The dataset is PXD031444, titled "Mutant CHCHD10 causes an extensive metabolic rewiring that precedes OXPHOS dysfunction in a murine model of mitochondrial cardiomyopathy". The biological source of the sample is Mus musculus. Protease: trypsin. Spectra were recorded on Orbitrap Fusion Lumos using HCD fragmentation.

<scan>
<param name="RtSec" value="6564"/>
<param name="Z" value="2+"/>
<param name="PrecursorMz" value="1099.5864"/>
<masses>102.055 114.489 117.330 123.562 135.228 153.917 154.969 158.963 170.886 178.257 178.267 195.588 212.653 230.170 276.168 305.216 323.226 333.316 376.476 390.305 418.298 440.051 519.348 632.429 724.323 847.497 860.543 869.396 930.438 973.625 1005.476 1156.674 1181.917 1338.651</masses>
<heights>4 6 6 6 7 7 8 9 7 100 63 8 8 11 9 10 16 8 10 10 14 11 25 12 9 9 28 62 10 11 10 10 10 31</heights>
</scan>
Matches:
  (+304.21)-LTILDLALGDSGQYVC(+57.02)R, probable
Modifications: a TMTpro tag on the N-terminus and carbamidomethylation on C16
Molecular formula: C90[13C]7H161N23[15N]2O30S
Calculated mass: 2197.1737 Da
Mass error: -7.0 ppm
Bonds covered: 6 of 16
Protein match: Obscurin (Obscn, A2AAJ9)
Taxon: Mus musculus
Order not shown by the fragments: L4-D5, A7-D10, S11-R17
Peak assignments: tag ion 305.216, a(1) 390.305, b(1) 418.298, b(2) 519.348, b(3) 632.429, b(5) 860.543, y(7) 869.396, b(6) 973.625, y(12) 1338.651